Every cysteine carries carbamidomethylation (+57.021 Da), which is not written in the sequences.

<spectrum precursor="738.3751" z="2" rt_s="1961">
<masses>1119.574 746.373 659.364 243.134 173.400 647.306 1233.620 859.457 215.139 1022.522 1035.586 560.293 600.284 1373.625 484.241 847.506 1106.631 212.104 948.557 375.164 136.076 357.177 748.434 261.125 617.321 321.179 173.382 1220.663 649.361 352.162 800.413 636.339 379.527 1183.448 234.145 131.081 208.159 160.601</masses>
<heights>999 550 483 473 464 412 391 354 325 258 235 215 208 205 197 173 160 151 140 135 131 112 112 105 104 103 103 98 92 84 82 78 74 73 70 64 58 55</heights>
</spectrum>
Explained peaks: y(2) (234.145); y(3) (321.179); y(4) (484.241); y(5) (647.306); y(6) (746.373); y(7) (859.457); y(8) (1022.522); y(9) (1119.574); y(9) 2+ (560.293); y(10) (1233.620); b(2) (243.134); b(3) (357.177); a(2) (215.139); int NP (212.104); int PY (261.125); int PYIVY (636.339); immonium Y (136.076)
Possible sequences:
1) LENPYIVYYSSK (0.99)
Theoretical neutral mass: 1474.7344 Da
Error: +0.8 ppm
Intensity explained: 61%
Cleavages seen: 9 of 11

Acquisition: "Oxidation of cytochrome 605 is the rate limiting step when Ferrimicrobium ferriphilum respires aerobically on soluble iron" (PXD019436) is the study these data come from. organism=Ferrimicrobium acidiphilum DSM 19497. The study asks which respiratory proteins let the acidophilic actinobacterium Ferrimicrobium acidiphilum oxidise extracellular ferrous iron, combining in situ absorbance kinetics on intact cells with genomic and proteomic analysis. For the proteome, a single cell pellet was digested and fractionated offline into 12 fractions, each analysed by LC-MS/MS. Sample conditions: run type: fraction series; strain: DSM 19497; material: cells; fraction: basic reverse phase fraction 11. Digested with trypsin. The instrument in this experiment was Orbitrap Fusion; ions were fragmented by HCD.